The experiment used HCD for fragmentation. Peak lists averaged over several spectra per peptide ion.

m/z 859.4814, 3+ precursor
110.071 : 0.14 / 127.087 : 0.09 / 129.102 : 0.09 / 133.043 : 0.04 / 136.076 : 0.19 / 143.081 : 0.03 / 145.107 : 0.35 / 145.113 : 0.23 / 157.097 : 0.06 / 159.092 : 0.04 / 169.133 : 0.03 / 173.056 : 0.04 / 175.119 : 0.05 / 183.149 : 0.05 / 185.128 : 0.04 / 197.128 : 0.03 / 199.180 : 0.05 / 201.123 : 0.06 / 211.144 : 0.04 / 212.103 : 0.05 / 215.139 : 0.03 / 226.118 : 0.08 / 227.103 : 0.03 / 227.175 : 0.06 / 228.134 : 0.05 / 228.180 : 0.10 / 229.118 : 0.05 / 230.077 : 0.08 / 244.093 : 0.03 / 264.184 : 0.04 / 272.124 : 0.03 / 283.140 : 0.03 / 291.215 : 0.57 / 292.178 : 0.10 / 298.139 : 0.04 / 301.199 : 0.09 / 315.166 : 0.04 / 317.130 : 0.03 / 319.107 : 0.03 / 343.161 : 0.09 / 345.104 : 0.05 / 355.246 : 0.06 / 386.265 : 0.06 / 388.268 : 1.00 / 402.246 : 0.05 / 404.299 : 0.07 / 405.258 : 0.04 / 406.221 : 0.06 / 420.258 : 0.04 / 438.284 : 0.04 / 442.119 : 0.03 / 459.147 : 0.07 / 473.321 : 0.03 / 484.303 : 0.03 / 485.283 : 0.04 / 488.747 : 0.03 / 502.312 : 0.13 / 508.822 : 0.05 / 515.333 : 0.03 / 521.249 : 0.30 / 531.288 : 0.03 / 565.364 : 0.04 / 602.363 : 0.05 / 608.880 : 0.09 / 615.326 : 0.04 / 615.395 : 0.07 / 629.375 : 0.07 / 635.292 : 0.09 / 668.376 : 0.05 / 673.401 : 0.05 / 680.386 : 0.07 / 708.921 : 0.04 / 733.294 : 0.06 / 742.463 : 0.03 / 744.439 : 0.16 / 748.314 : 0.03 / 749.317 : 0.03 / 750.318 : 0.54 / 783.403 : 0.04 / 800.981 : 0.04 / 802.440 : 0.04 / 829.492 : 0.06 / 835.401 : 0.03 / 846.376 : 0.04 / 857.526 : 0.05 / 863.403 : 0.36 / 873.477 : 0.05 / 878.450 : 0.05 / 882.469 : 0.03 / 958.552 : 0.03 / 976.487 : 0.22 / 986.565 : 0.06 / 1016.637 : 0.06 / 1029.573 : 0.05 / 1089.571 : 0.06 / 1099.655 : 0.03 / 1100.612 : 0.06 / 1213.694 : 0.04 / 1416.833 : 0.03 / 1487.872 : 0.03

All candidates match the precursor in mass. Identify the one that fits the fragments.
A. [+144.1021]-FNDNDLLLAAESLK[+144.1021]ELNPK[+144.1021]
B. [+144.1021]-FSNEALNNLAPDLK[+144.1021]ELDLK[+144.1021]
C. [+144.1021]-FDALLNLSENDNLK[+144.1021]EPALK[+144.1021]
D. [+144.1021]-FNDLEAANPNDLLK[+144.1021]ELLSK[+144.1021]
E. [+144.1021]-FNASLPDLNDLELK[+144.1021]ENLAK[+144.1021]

The answer is A.

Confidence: 99%
Assigned peaks: y1+ = 291.215; y2+ = 388.268; y3+ = 502.312; y4+ = 615.395; y5+ = 744.439; y6+ = 1016.637; y6++ = 508.822; y7++ = 565.364; y8++ = 608.880; y9++ = 673.401; y10+ = 1416.833; y10++ = 708.921; y11+ = 1487.872; y12++ = 800.981; y13++ = 857.526; b1+ = 292.178; b2+ = 406.221; b3+ = 521.249; b4+ = 635.292; b5+ = 750.318; b6+ = 863.403; b7+ = 976.487; b8+ = 1089.571; y3-H2O+ = 484.303; y3-NH3+ = 485.283; b5-NH3+ = 733.294; b6-NH3+ = 846.376; a1+ = 264.184; a6+ = 835.401; int AA = 143.081; int LA = 185.128; int LL-CO = 199.180; int SL = 201.123; int NP = 212.103; int LL = 227.175; int LN = 228.134; int DL = 229.118; int ND = 230.077; int AAE = 272.124; int NDL = 343.161; int DND = 345.104; int K[+144.1021]E = 402.246; int NDND = 459.147; int SLK[+144.1021] = 473.321; int LK[+144.1021]E = 515.333; int ESLK[+144.1021] = 602.363; int K[+144.1021]ELN = 629.375; cleaved tag = 145.107